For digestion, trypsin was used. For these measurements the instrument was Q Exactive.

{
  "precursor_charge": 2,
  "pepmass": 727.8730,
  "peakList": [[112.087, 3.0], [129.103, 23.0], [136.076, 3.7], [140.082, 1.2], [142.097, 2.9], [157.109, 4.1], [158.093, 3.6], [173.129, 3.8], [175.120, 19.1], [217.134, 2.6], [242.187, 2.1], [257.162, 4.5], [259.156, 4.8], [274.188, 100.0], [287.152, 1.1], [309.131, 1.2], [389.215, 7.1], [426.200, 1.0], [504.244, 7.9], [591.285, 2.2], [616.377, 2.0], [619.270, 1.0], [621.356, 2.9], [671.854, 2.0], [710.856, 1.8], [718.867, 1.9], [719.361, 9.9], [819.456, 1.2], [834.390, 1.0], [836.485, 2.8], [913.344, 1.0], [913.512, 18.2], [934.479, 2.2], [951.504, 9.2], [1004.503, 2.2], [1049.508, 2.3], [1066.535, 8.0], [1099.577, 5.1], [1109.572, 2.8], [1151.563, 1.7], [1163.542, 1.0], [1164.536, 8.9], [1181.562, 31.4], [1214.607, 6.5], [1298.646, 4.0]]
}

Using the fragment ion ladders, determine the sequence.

For precursor m/z 727.8730 and charge 2+: neutral mass 1453.731 Da.

y series read C-terminus first; origin at water plus a proton (19.018):
y1 175.120: +156.102 = R
y2 274.188: +99.068 = V
y3 389.215: +115.027 = D
y4 504.244: +115.029 = D
y5 619.270: +115.026 = D
y7 834.390: +215.120 = a gap consistent with K + S
y9 1004.503: +170.113 = a gap consistent with A + V, or G + L/I
y10 1151.563: +147.060 = F
y11 1298.646: +147.083 = F
Delta mass, final y ion to intact peptide (MH+): 156.09 = R

Beginning at a proton (1.007), read the b ions from the N-terminus:
b 621.356: +620.349 = a gap (residues unknown)
b 836.485: +215.129 = a gap consistent with K + S
b 951.504: +115.019 = D
b 1066.535: +115.031 = D
b 1181.562: +115.027 = D
Step from the final b ion to the whole peptide (MH+ - H2O): 255.17 = a gap consistent with R + V

Putting the steps together: RFF<gap 170.113><gap 215.129>DDDVR. This is not a full sequence.

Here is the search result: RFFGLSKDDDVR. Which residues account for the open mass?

GL accounts for the 170.113 gap (calc. 170.106).
SK accounts for the 215.129 gap (calc. 215.127).
Its calculated mass is 1453.731 Da, and the precursor gives 1453.731.

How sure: confident, 99%
Fragment assignments:
- 112.087: Imm-R-NH3
- 157.109: y1-H2O
- 158.093: y1-NH3
- 175.120: y1
- 257.162: y2-NH3
- 274.188: y2
- 287.152: b2-NH3
- 389.215: y3
- 504.244: y4
- 591.285: b10^2
- 619.270: y5
- 621.356: b5
- 718.867: prec-H2O^2
- 719.361: prec-NH3^2
- 819.456: b7-NH3
- 834.390: y7
- 836.485: b7
- 934.479: b8-NH3
- 951.504: b8
- 1004.503: y9
- 1049.508: b9-NH3
- 1066.535: b9
- 1151.563: y10
- 1163.542: b10-H2O
- 1164.536: b10-NH3
- 1181.562: b10
- 1298.646: y11